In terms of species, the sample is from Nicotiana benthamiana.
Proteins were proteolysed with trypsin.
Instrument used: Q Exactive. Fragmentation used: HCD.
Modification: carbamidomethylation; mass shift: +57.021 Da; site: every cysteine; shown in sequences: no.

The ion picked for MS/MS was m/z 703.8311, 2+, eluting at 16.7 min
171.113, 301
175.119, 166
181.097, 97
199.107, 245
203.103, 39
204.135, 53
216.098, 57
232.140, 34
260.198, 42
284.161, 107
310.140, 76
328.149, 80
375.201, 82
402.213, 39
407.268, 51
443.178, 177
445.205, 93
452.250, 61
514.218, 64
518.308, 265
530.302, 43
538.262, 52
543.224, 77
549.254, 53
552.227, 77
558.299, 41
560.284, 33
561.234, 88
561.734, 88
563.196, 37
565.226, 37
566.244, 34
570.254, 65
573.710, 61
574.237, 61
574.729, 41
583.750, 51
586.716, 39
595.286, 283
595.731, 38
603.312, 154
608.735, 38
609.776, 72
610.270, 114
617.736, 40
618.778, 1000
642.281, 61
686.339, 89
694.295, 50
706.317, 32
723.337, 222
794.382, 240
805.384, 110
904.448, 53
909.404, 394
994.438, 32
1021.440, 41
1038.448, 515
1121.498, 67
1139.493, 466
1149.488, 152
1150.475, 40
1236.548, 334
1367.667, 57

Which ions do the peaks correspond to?
171.11 = b2, 175.12 = y1, 181.10 = internal PT-H2O, 199.11 = internal PT, 310.14 = internal PTE-H2O, 328.15 = internal PTE, 375.20 = y3, 443.18 = internal PTED, 514.22 = internal PTEDA, 538.26 = y4, 561.73 = y10-NH3++, 570.25 = y10++, 595.29 = y5, 609.78 = y11-H2O++, 610.27 = y11-NH3++, 618.78 = y11++, 706.32 = y6-NH3, 723.34 = y6, 794.38 = y7, 909.40 = y8, 1021.44 = y9-NH3, 1038.45 = y9, 1121.50 = y10-H2O, 1139.49 = y10, 1236.55 = y11

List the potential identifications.
1) AVPTEDAQGYAER - 0.99

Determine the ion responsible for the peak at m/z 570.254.
m/z 570.254 is labelled y10++, which refers to the last 10 residues (TEDAQGYAER), charge 2+.

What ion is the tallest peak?
m/z 618.778 is due to y11++, that is, the last 11 residues (PTEDAQGYAER), charge 2+.

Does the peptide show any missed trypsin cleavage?
It has none.

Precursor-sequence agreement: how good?
Using the theoretical m/z of 703.8310, one obtains an error of +0.2 ppm.